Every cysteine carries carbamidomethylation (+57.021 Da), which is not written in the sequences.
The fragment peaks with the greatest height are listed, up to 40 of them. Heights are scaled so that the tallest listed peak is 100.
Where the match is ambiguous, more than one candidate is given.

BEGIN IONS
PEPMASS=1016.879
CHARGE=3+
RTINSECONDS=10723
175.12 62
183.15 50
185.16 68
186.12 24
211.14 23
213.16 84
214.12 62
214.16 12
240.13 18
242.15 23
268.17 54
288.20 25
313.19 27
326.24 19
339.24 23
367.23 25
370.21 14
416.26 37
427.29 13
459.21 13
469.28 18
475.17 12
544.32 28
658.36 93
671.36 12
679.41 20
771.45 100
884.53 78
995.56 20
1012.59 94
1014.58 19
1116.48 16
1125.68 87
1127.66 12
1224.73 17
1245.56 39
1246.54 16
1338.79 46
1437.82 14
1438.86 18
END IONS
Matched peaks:
- y1, 175.12
- y2, 288.20
- y3, 416.26
- y4, 544.32
- y5, 658.36
- y6, 771.45
- y7, 884.53
- y8, 1012.59
- y9, 1125.68
- y10, 1224.73
- y11, 1338.79
- b2, 213.16
- b3, 326.24
- b4, 427.29
- b6, 671.36
- b11, 1245.56
- y8-NH3, 995.56
- a2, 185.16
- int. PI-CO, 183.15
- int. VN-CO, 186.12
- int. PI, 211.14
- int. VN, 214.12
- int. IQ-CO, 214.16
- int. IQ, 242.15
- int. PIG, 268.17
- int. VVN, 313.19
- int. PIGV, 367.23
- int. QQL, 370.21
- int. ITDE, 459.21
- int. QLLN, 469.28
- int. TDEE, 475.17
Proposed peptide: LVITDEENSDEPIGVVNVIQLLNQQLR (confidence 0.99)
Elemental formula: C132H222N36O46; Theoretical neutral mass: 3047.6139 Da; Bond coverage: 16 of 26; Protein: Probable transporter (PMI0653, B4ESZ2); Protein's organism: Proteus mirabilis; Measured neutral mass: 3047.615 Da; Stretches of unproven order: L1-V2, D5-E6, E7-E11, P12-V16

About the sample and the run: Species in the dataset: Candida albicans and Proteus mirabilis HI4320. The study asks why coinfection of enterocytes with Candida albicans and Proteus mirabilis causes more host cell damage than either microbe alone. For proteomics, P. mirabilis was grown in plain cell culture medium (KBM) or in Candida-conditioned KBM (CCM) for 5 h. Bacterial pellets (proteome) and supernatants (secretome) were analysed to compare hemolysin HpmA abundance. Sample details: strain: HI4320; medium: KBM cell culture medium; treatment: none (unconditioned medium); time: 5 h. Proteins were proteolysed with trypsin. Mass spectrometer: Q Exactive HF.